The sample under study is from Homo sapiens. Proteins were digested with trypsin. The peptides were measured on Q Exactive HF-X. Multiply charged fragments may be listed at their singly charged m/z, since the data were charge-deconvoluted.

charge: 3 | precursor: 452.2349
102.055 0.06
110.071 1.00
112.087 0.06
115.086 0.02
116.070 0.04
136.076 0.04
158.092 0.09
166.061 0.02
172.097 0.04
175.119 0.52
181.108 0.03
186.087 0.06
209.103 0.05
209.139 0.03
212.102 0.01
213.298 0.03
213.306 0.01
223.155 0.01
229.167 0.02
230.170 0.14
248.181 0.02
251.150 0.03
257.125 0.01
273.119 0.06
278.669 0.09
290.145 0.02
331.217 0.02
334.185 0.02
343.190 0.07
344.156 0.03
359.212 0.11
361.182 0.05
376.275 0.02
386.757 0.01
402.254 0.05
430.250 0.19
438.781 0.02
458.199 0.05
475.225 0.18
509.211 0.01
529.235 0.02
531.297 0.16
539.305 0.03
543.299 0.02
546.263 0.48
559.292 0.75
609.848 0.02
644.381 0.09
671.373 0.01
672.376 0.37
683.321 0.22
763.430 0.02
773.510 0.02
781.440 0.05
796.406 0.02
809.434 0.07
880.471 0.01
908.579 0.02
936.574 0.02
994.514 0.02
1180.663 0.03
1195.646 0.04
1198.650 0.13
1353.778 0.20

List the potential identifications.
{"(tmt)-EAELHANADR": 0.99}

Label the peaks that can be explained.
175.119 = y(1); 290.145 = y(2); 361.182 = y(3); 475.225 = y(4); 546.263 = y(5); 683.321 = y(6); 796.406 = y(7); 359.212 = b(1); 430.250 = b(2); 559.292 = b(3); 672.376 = b(4); 809.434 = b(5); 880.471 = b(6); 994.514 = b(7); 158.092 = y(1)-NH3; 273.119 = y(2)-NH3; 344.156 = y(3)-NH3; 458.199 = y(4)-NH3; 529.235 = y(5)-NH3; 331.217 = a(1); 402.254 = a(2); 531.297 = a(3); 644.381 = a(4); 781.440 = a(5); 181.108 = internal HA-CO; 186.087 = internal AN; 209.103 = internal HA; 223.155 = internal LH-CO; 251.150 = internal LH; 257.125 = internal ANA; 102.055 = imm. E; 110.071 = imm. H; 112.087 = imm. R-NH3; 230.170 = whole tag

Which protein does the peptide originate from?
Spectrin alpha chain, non-erythrocytic 1 (SPTAN1, Q13813), residues 1596 to 1605.

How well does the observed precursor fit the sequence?
Taking 452.2353 as the calculated m/z, the error equals -0.8 ppm.

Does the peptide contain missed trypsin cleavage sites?
Count: 0.

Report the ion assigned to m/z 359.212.
m/z: 359.212 | Ion: b(1) | Description: the first residue (E), charge 1+